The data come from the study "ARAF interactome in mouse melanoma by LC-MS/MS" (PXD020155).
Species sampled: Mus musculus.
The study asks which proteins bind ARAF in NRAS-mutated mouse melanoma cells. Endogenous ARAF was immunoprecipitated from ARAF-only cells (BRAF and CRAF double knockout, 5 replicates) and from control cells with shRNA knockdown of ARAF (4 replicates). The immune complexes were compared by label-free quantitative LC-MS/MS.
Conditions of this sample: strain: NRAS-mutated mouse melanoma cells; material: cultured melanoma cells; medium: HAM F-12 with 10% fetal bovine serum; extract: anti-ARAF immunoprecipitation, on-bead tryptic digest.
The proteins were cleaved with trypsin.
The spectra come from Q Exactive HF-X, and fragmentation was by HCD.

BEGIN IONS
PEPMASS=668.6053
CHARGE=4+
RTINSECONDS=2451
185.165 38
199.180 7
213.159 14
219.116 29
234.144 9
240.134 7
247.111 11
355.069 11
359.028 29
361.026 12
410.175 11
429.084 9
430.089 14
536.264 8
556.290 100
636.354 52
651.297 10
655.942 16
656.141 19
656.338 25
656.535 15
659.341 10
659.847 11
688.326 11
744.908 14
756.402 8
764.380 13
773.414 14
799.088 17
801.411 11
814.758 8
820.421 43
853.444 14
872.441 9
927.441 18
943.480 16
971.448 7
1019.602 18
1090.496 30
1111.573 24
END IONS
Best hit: IVAERPGTNSTGPGPM[Oxidation]APPRAPGPLSK
Probability: 0.60
Precursor neutral mass: 2670.392 Da
Fragment ions: a2 at 185.165; b2 at 213.159; y2 at 234.144; y15^2 at 744.908; y16^2 at 773.414; y25^3 at 820.421; y26^3 at 853.444; y10 at 1019.602
Another precursor seems to contribute: LLPAAALTSEHSK [z=2] - y6 at 688.326; y7 at 801.411; y9 at 943.480; y11 at 1111.573